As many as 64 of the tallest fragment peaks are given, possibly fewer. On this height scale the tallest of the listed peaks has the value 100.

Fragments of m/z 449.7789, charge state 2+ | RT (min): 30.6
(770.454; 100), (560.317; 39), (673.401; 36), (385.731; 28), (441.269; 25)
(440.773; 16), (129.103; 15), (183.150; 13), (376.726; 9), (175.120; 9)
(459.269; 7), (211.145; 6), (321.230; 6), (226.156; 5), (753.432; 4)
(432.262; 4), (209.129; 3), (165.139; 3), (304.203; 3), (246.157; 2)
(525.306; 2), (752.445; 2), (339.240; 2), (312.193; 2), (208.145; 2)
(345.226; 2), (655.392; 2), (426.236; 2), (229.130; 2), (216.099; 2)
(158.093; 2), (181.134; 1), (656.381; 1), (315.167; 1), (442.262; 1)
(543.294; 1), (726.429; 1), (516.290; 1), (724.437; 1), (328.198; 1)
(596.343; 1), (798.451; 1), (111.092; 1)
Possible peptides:
1) KPLTNVAR (firm, 99%)
Modified residues: none
Precursor error: +4.1 ppm
Intensity explained: 92%
Cleavages seen: 7 of 7
Source protein: Bone morphogenetic protein 15 (BMP15, O95972)
Position in protein: 99-106
Protein's organism: Homo sapiens
Neutral mass: 897.543 Da
Residues whose order the peaks leave open: none
Marked peaks: 158.093 is y1-NH3, 175.120 is y1, 183.150 is int PL-CO, 208.145 is b2-H2O, 209.129 is b2-NH3, 211.145 is int PL, 216.099 is int TN, 226.156 is b2, 229.130 is y2-NH3, 246.157 is y2, 312.193 is int PLT, 315.167 is int TNV, 321.230 is b3-H2O, 328.198 is y3-NH3, 339.240 is b3, 345.226 is y3, 376.726 is y7-H2O++, 385.731 is y7++, 426.236 is int PLTN, 440.773 is precursor-H2O++, 441.269 is precursor-NH3++, 459.269 is y4, 525.306 is int PLTNV, 543.294 is y5-NH3, 560.317 is y5, 596.343 is int PLTNVA, 655.392 is y6-H2O, 656.381 is y6-NH3, 673.401 is y6, 724.437 is b7, 752.445 is y7-H2O, 753.432 is y7-NH3, 770.454 is y7

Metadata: organism=Homo sapiens. Fragmentation was carried out by HCD.